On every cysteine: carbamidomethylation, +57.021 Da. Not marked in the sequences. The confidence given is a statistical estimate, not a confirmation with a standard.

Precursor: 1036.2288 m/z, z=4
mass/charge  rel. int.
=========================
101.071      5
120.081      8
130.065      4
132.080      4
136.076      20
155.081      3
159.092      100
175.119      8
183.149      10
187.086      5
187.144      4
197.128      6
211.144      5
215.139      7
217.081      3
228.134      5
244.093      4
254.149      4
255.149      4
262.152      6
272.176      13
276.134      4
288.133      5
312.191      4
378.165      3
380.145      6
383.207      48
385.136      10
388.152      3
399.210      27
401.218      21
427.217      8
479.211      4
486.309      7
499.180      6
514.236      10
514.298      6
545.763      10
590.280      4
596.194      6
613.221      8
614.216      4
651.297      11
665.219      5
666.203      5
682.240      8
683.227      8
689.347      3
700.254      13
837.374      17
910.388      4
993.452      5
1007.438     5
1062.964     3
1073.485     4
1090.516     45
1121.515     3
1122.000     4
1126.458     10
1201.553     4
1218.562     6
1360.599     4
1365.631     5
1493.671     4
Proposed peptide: LTWIPGDDNNSPITDYVVQFEEDQFQPGVWHDHSR (confidence 0.90)
PTMs: none | Molecular formula: C186H261N49O60 | Calculated monoisotopic mass: 4140.8878 Da | Precursor error: -0.4 ppm | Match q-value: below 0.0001 | Protein match: Neurofascin (Nfasc, Q810U3) | Species: Mus musculus | Precursor neutral mass: 4140.886 Da | Order not fixed by the main ion series: L1-T2, P5-Q19, F20-Q24, P27-V29
Peak assignments: 101.07 -> Imm-Q; 120.08 -> Imm-F; 136.08 -> Imm-Y; 155.08 -> internal PG; 159.09 -> Imm-W; 175.12 -> y1; 183.15 -> internal IP-CO; 187.14 -> a2; 197.13 -> b2-H2O; 211.14 -> internal IP; 215.14 -> b2; 217.08 -> internal TD; 228.13 -> internal VQ; 244.09 -> internal DQ; 254.15 -> internal PGV; 262.15 -> y2; 276.13 -> internal QF; 288.13 -> internal TW; 312.19 -> internal PIT; 378.17 -> internal DYV; 380.15 -> internal TDY; 383.21 -> b3-H2O; 385.14 -> internal PGDD; 399.21 -> y3; 401.22 -> b3; 427.22 -> internal PITD; 479.21 -> internal TDYV; 486.31 -> a4; 499.18 -> internal PGDDN; 514.24 -> y4; 514.30 -> b4; 545.76 -> y9++; 590.28 -> internal PITDY; 613.22 -> internal PGDDNN; 651.30 -> y5; 689.35 -> internal PITDYV; 837.37 -> y6; 1007.44 -> y16++; 1062.96 -> y17-NH3++; 1073.49 -> y9-NH3; 1090.52 -> y9; 1201.55 -> y10-NH3; 1218.56 -> y10; 1365.63 -> y11

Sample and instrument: Material from Mus musculus was analysed. Recorded for this sample: strain: C57BL/6J; material: hippocampus; time: 7 days after status epilepticus induction. The proteins had been digested by trypsin. The instrument was Q Exactive.